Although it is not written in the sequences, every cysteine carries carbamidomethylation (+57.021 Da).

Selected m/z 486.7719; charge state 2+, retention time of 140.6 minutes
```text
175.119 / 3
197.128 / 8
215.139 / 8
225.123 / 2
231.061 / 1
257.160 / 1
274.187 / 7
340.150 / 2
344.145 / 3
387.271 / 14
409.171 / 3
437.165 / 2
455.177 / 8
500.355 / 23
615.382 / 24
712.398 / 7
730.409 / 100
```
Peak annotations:
- 175.119: y1
- 215.139: a2
- 225.123: b2-H2O
- 231.061: internal DD
- 257.160: y2-NH3
- 274.187: y2
- 340.150: b3-H2O
- 344.145: internal IDD
- 387.271: y3
- 455.177: b4-H2O
- 500.355: y4
- 615.382: y5
- 712.398: y6-H2O
- 730.409: y6
Likeliest peptide: EIDDLIVR
Reliability: 0.99
Other possibilities: none
PTMs: none
Monoisotopic mass: 971.5288 Da
Share of listed intensity explained: 94%
Protein's organism: Physcomitrium patens
Measured neutral mass: 971.529 Da
Order not shown by the fragments: E1-I2

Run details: The sample is from Physcomitrium patens. Proteins were proteolysed with trypsin. Instrument used: LTQ Orbitrap Velos.